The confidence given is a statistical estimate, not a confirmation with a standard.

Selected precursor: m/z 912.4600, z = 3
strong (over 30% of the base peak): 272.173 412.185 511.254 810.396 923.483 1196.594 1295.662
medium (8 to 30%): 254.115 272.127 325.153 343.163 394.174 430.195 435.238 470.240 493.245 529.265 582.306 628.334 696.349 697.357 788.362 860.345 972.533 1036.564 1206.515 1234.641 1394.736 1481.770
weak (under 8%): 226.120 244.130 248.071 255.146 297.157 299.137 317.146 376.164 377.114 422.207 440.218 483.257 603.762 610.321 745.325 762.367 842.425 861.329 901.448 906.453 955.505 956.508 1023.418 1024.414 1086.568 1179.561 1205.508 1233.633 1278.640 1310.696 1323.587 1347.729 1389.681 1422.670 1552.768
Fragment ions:
272.173  y2+ +PR
435.238  y3+ +Y
582.306  y4+ +F
696.349  y5+ +N
810.396  y6+ +N
923.483  y7+ +L
1036.564  y8+ +L
1196.594  y9+ +C(cam)
1295.662  y10+ +V
1394.736  y11+ +V
1481.770  y12+ +S
325.153  b3+ +(carb)-PPS
255.146  y2-NH3+
1179.561  y9-NH3+
1278.640  y10-NH3+
297.157  a3+
906.453  prec-H2O+++
317.146  internal SGTA
376.164  internal NNF
Ranked matches:
* (carb)-PPSDEQLKSGTASVVC(cam)LLNNFYPR (0.99)
PTMs: carbamylation on the N-terminus and carbamidomethylation on C16
Molecular formula: C119H187N33O39S
Error: +7.2 ppm
Share of listed intensity explained: 50%
Bond coverage: 12 of 23
Observed mass: 2734.358 Da

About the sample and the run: Sampled organism(s): Homo sapiens. Conditions of this sample: material: colon mucosa biopsy (sigmoid); clinical group: healthy control; method: nanoLC C18, Q Exactive Plus, positive DDA, label-free. The experiment used HCD for fragmentation.